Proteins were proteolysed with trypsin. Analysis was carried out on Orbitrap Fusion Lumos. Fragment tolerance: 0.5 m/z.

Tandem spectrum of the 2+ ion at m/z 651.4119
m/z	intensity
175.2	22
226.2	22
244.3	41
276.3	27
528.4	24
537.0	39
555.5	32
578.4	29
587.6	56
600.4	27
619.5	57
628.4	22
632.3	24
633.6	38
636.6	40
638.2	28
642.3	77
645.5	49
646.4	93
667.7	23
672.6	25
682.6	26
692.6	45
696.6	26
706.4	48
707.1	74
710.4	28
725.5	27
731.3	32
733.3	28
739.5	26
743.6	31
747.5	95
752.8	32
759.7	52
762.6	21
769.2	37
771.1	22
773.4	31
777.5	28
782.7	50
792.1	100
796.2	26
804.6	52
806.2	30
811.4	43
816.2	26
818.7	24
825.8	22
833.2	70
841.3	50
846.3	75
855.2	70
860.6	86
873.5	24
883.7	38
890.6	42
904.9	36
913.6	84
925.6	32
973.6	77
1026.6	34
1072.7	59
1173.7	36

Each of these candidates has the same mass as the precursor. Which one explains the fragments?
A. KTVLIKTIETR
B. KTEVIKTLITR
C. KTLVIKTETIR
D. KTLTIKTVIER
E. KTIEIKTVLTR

Option A.

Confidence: high
Annotated peaks:
m/z 175.2: y1
m/z 276.3: y2
m/z 537.0: y9++
m/z 555.5: b5
m/z 578.4: y10-H2O++
m/z 587.6: y10++
m/z 619.5: y5
m/z 642.3: parent-H2O++
m/z 747.5: y6
m/z 860.6: y7
m/z 973.6: y8
m/z 1026.6: b9
m/z 1072.7: y9
m/z 1173.7: y10